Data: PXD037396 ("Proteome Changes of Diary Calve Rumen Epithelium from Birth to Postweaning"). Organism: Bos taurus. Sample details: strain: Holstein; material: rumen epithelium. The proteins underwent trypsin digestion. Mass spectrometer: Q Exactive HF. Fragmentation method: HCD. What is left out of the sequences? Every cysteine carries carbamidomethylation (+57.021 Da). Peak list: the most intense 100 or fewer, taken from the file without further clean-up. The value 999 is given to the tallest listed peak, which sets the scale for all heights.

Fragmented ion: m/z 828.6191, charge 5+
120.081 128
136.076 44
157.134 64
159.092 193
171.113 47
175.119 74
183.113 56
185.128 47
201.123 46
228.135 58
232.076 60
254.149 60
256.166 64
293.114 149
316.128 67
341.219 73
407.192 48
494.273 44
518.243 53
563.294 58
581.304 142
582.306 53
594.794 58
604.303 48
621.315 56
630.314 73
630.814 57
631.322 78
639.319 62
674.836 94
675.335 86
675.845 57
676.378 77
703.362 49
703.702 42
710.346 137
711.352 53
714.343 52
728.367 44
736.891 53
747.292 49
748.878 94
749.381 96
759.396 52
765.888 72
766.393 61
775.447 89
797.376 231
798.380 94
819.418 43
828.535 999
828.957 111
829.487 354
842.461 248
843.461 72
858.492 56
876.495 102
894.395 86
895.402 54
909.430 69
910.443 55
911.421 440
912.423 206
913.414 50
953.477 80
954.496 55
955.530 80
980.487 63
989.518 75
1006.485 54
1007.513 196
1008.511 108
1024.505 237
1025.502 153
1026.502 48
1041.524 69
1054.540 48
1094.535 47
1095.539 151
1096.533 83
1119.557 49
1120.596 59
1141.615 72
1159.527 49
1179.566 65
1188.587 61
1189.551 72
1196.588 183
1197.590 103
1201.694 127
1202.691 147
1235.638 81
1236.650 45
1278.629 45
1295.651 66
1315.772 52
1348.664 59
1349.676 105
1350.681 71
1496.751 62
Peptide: AALPSHVVTMLDNFPTNLHPMSQLSAAVTALNSESTFAR, 90%
Chemical formula: C181H288N50O57S2; Monoisotopic mass: 4138.0616 Da; Mass error: -0.6 ppm; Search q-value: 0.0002; Protein's organism: Bos taurus; Residues the ladder does not order: A1-L3, P4-V7, M10-D12, P15-Q23, L24-A27, T36-A38
Peak labels: 911.42 (y8) | 1024.51 (y9) | 797.38 (y7) | 912.42 (y8 isotope) | 1196.59 (y11) | 1025.50 (y9 isotope) | 1095.54 (y10) | 581.30 (y5) | 710.35 (y6) | 120.08 (Imm-F) | 1349.68 (b13) | 1197.59 (y11 isotope) | 876.50 (b9) | 749.38 (b14++ isotope) | 674.84 (y13-H2O++) | 748.88 (b14++) | 798.38 (y7 isotope) | 775.45 (b8) | 675.34 (y13-H2O++ isotope) | 894.40 (y8-NH3) | 1096.53 (y10 isotope) | 1235.64 (b12) | 676.38 (b7) | 989.52 (b10-H2O) | 175.12 (y1) | 1350.68 (b13 isotope) | 1295.65 (y12) | 1179.57 (y11-NH3) | 256.17 (b3) | 157.13 (AL-CO internal) | 1496.75 (b14) | 639.32 (y12-H2O++) | 228.14 (NL internal) | 563.29 (y5-H2O) | 858.49 (b9-H2O) | 183.11 (VT-H2O internal) | 1006.49 (y9-H2O) | 895.40 (y8-NH3 isotope) | 582.31 (y5 isotope) | 711.35 (y6 isotope) | 407.19 (STFA internal) | 1026.50 (y9 2nd isotope) | 171.11 (AV internal) | 185.13 (AL internal) | 201.12 (VT internal) | 1278.63 (y12-NH3) | 1236.65 (b12 isotope) | 494.27 (y4) | 819.42 (y16++)